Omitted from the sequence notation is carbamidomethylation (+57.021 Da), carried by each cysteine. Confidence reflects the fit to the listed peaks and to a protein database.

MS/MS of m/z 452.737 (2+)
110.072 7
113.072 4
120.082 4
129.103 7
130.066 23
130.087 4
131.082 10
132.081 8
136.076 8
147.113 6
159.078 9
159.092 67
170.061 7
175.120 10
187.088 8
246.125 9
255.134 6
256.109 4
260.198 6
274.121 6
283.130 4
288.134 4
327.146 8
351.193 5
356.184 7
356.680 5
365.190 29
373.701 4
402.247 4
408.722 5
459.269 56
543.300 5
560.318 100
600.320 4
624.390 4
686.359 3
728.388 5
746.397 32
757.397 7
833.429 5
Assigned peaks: a2 = 131.082, b2 = 159.078, imm(W) = 159.092, y1 = 175.120, int(SW-CO) = 246.125, int(SW-H2O) = 256.109, int(SW) = 274.121, int(WT) = 288.134, b3-H2O = 327.146, y6-NH3++ = 365.190, y6++ = 373.701, y3 = 402.247, y4 = 459.269, y5 = 560.318, y6-H2O = 728.388, y6 = 746.397, y7 = 833.429
Ranked matches:
#1 ASWTGNLR 0.99
Modified residues: none
Elemental formula: C39H61N13O12
Monoisotopic mass: 903.4563 Da
Matched intensity: 71%
Source protein: N-acetyllactosaminide beta-1,6-N-acetylglucosaminyl-transferase (GCNT2, Q8N0V5)
Residues: 317-324

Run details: In terms of species, the sample is from Homo sapiens. MS/MS fragmentation: HCD.